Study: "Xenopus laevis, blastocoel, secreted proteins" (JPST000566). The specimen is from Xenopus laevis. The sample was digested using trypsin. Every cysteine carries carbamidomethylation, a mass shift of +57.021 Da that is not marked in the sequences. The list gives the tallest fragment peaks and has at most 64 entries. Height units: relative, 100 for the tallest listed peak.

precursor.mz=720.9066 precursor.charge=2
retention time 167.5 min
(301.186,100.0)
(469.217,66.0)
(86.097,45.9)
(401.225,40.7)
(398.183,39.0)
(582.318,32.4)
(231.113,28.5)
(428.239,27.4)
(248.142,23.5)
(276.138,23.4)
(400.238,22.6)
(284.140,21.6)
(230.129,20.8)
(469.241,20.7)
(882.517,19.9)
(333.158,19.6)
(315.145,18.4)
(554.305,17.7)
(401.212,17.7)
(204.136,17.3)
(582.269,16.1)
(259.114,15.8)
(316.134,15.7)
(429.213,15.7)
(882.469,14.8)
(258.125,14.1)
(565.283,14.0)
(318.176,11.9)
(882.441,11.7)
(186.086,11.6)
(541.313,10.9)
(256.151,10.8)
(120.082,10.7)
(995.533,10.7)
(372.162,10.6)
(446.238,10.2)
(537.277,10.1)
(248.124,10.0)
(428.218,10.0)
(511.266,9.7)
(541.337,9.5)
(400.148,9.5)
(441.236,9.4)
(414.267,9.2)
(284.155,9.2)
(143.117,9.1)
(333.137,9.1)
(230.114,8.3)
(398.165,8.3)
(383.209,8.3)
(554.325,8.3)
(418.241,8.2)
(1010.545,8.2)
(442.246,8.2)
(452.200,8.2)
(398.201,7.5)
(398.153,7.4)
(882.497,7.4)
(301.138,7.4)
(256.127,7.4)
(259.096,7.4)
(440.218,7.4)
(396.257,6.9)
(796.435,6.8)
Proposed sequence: QFGIIPWNALPGK
Reliability: 0.99
Fragment ions: {"86.097": "imm(L/I)", "120.082": "imm(F)", "186.086": "internal NA", "204.136": "y2", "248.142": "a2", "258.125": "b2-H2O", "259.114": "b2-NH3", "276.138": "b2", "284.140": "internal PW", "284.155": "y3-NH3", "301.186": "y3", "315.145": "b3-H2O", "316.134": "b3-NH3", "318.176": "internal FGI", "333.158": "b3", "372.162": "internal WNA", "396.257": "y4-H2O", "398.183": "internal PWN", "414.267": "y4", "418.241": "a4", "428.239": "b4-H2O", "429.213": "b4-NH3", "446.238": "b4", "469.217": "internal PWNA", "511.266": "internal IPWN", "541.313": "b5-H2O", "582.318": "y6-NH3", "882.497": "y8", "995.533": "y9", "1010.545": "b9-NH3"}